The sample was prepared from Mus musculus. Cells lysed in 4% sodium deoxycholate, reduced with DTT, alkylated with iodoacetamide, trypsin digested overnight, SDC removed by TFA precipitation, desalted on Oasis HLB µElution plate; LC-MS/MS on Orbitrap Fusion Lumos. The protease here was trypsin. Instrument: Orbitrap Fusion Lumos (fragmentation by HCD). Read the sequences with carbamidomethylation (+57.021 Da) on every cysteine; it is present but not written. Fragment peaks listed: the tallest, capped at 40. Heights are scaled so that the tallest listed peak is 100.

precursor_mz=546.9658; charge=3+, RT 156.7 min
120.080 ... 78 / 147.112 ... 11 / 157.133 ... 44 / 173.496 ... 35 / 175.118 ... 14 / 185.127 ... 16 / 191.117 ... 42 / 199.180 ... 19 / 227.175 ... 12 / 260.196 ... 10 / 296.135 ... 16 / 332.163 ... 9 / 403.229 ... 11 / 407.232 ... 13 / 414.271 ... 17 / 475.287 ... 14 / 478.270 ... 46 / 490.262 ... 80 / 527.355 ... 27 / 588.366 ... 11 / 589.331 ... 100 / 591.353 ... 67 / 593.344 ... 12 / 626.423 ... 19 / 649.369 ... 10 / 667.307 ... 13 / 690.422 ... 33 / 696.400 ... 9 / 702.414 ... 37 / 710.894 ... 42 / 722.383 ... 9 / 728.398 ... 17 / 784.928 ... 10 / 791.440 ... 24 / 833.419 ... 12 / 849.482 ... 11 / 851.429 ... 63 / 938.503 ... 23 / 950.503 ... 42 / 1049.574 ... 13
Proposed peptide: none found